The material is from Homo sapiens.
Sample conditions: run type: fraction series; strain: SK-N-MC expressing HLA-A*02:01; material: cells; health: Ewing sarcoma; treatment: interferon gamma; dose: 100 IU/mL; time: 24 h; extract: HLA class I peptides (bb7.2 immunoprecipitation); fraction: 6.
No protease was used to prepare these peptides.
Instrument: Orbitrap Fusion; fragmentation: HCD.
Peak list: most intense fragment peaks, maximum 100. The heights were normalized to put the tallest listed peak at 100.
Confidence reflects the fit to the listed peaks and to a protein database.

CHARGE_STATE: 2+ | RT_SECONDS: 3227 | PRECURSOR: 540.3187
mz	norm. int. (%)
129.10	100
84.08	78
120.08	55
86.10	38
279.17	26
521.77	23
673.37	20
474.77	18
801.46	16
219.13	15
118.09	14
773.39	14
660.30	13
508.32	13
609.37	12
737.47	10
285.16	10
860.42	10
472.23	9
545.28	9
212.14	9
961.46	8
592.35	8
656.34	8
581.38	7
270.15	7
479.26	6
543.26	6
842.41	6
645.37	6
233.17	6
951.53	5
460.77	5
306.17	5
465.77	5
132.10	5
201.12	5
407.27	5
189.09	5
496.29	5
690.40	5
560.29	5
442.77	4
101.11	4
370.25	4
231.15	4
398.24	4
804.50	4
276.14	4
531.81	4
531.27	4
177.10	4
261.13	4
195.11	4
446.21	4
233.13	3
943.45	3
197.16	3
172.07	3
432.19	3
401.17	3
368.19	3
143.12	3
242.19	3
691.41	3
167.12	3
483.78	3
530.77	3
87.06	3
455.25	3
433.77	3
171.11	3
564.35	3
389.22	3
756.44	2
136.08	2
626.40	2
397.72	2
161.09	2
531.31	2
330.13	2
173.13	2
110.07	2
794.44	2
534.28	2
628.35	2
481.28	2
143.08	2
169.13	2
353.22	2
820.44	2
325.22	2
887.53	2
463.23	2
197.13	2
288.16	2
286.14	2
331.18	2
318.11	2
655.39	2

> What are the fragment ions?
imm K-17	84.08
imm F	120.08
imm L/I	86.10
y2	279.17
b6	673.37
b8(2+)	474.77
b7	801.46
precursor-64(2+)	508.32
b6-64	609.37
b7-64	737.47
internal-LGN	285.16
b2-64	212.14
b6-17	656.34
b5-17	543.26
a6	645.37
y8	951.53
b8-18(2+)	465.77
y1	132.10
y3	407.27
b5-64	496.29
b5	560.29
a1	101.11
internal-LGNI	398.24
y7	804.50
b2	276.14
precursor-17(2+)	531.81
internal-M(+15.99)LGN	432.19
y6	691.41
imm N	87.06
b3	389.22
precursor-18(2+)	531.31
b3-64	325.22
y8-64	887.53

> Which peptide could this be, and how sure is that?
KM(+15.99)LGNIKFI, confident, 99%
Likely co-fragmented peptide: KMADVDISTV (2+, m/z 539.78): y1 118.09, y2 219.13, y3 306.17, b3 331.18, b4 446.21, y5 534.28, b5 545.28, b6 660.30, b7 773.39, b8 860.42, b9 961.46